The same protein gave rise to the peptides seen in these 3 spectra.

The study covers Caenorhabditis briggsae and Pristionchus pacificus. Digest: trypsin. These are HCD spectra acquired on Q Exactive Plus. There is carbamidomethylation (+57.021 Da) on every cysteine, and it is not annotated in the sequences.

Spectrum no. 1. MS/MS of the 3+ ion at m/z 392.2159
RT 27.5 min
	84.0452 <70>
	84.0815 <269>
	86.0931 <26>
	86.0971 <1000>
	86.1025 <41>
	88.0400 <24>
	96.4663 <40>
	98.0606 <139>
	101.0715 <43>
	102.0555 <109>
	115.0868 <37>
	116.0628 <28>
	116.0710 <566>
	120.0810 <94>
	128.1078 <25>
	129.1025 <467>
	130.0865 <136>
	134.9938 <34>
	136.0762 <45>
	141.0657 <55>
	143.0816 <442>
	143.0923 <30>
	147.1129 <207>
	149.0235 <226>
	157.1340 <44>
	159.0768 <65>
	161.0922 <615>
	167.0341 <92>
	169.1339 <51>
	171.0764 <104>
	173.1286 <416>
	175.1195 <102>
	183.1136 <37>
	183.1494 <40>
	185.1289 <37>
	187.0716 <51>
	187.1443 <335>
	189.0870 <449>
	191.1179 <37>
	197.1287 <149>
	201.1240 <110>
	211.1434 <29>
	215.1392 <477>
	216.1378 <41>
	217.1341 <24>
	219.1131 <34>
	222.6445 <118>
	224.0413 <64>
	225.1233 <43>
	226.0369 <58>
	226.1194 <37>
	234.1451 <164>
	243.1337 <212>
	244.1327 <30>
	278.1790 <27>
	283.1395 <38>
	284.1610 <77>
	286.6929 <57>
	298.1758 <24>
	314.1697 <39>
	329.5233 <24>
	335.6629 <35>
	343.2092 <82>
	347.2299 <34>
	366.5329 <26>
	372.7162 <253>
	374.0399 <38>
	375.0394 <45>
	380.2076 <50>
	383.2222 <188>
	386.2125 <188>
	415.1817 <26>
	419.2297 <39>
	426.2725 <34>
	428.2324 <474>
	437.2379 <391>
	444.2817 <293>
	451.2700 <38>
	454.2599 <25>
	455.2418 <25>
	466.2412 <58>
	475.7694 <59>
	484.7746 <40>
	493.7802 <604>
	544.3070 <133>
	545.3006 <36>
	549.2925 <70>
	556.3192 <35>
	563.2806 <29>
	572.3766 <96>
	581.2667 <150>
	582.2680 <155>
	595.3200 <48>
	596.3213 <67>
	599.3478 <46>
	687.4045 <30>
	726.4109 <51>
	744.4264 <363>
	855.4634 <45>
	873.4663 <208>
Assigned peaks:
- 147.11: y1 +K
- 234.15: y2 +S
- 347.23: y3 +L
- 444.28: y4 +P
- 222.64: y4++
- 572.38: y5 +K
- 286.69: y5++
- 687.40: y6 +D
- 744.43: y7 +G
- 372.72: y7++
- 873.47: y8 +E
- 437.24: y8++
- 493.78: y9++ +L
- 329.52: y9+++
- 544.31: y10++ +T
- 189.09: b2 +ST
- 129.10: y1-H2O
- 130.09: y1-NH3
- 426.27: y4-H2O
- 278.18: y5-NH3++
- 726.41: y7-H2O
- 855.46: y8-H2O
- 428.23: y8-H2O++
- 484.77: y9-H2O++
- 171.08: b2-H2O
- 284.16: b3-H2O
- 161.09: a2
- 386.21: precursor-H2O+++
- 159.08: internal EG-CO
- 173.13: internal LS-CO
- 183.11: internal LS-H2O
- 183.15: internal PL-CO
- 187.07: internal EG
- 187.14: internal TL-CO
- 197.13: internal TL-H2O
- 201.12: internal LS
- 211.14: internal PL
- 215.14: internal TL
- 225.12: internal LE-H2O
- 243.13: internal LE
- 298.18: internal PLS
- 415.18: internal LEGD
- 84.05: imm. E-H2O
- 84.08: imm. K-NH3
- 86.10: imm. L/I
- 88.04: imm. D
- 102.06: imm. E
Likeliest peptide: STLEGDKPLSK (99%)

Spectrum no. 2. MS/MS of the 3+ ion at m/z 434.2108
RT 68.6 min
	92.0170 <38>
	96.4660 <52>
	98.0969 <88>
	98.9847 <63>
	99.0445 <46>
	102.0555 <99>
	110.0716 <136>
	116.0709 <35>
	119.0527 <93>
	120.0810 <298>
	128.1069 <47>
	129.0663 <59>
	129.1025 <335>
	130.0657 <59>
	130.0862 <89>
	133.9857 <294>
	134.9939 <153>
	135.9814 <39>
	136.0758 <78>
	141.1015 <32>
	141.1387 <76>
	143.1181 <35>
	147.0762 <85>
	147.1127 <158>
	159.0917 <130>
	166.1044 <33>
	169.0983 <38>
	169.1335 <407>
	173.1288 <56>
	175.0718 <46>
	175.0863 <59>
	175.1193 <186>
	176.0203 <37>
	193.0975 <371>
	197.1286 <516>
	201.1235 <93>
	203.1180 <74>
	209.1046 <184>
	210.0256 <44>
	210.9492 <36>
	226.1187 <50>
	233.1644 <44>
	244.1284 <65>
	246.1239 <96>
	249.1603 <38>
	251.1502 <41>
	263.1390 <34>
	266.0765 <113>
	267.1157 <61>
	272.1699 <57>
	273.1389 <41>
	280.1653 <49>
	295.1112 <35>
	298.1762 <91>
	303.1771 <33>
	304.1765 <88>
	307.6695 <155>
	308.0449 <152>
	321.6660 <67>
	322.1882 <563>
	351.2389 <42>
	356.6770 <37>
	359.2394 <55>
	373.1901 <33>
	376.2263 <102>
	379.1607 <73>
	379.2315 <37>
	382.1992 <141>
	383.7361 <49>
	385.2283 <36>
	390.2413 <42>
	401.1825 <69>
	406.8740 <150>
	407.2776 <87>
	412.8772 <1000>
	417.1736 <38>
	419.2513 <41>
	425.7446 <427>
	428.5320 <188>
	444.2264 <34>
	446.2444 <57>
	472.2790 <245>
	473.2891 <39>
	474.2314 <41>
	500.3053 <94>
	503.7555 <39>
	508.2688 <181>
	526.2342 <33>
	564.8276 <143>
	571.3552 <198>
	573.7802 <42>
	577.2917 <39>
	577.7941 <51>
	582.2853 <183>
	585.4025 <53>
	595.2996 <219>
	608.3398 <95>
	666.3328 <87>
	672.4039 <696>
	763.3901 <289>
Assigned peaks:
- 175.12: y1 +R
- 322.19: y2 +F
- 508.27: y3 +W
- 595.30: y4 +S
- 666.33: y5 +A
- 763.39: y6 +P
- 382.20: y6++
- 446.24: y7++ +K
- 503.76: y8++ +D
- 577.29: y9++ +F
- 295.11: b2 +M[Oxidation]F
- 304.18: y2-H2O
- 246.12: y3-NH3++
- 373.19: y6-H2O++
- 267.12: a2
- 412.88: precursor-CH4SO+++
- 428.53: precursor-NH3+++
- 120.08: imm. F
- 159.09: imm. W
- 577.79: y9++ iso1
Likeliest peptide: M[Oxidation]FDKPASWFR (99%)

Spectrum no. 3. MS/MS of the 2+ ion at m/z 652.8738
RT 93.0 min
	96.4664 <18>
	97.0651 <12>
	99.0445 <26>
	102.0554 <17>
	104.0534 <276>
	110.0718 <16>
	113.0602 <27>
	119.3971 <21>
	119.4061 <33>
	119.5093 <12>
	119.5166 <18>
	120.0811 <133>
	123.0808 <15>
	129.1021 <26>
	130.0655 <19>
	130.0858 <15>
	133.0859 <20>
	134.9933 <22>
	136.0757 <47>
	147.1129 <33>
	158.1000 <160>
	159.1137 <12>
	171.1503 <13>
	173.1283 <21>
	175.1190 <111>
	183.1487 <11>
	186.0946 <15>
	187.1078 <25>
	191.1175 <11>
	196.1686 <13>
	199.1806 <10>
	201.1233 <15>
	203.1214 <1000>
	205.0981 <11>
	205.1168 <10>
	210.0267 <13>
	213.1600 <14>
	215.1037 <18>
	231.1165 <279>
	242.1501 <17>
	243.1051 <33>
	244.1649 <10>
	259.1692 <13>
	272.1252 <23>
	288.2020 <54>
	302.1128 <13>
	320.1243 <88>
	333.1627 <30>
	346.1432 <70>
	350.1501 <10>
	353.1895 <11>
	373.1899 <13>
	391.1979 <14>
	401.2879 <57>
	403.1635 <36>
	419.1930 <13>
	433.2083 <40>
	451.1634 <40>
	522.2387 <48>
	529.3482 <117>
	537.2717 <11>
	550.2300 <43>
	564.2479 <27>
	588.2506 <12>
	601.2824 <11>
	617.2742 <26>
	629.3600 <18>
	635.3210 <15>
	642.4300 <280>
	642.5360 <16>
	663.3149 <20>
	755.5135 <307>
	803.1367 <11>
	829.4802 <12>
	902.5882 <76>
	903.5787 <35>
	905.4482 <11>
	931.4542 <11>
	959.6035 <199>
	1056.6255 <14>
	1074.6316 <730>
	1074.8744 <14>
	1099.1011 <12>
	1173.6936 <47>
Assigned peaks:
- 175.12: y1 +R
- 288.20: y2 +L
- 401.29: y3 +I
- 529.35: y4 +Q
- 642.43: y5 +L
- 755.51: y6 +I
- 902.59: y7 +F
- 959.60: y8 +G
- 1074.63: y9 +D
- 1173.69: y10 +V
- 231.12: b2 +MV
- 346.14: b3 +D
- 403.16: b4 +G
- 550.23: b5 +F
- 663.31: b6 +I
- 1056.63: y9-H2O
- 203.12: a2
- 522.24: a5
- 635.32: a6
- 187.11: internal VD-CO
- 205.10: internal GF
- 215.10: internal VD
- 242.15: internal LQ
- 272.13: internal VDG
- 320.12: internal DGF
- 419.19: internal VDGF
- 433.21: internal DGFI
- 104.05: imm. M
- 120.08: imm. F
Likeliest peptide: MVDGFILQILR (99%)

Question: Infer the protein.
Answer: Ribosomal RNA-processing protein 40 (WBGene00278534, A0A2A6C4Z9, Pristionchus pacificus).

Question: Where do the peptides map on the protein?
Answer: MFDKPASWFR (292-301), MVDGFILQILR (350-360), STLEGDKPLSK (472-482).

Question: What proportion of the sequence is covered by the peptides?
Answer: Covered residues: 32/510 (6%).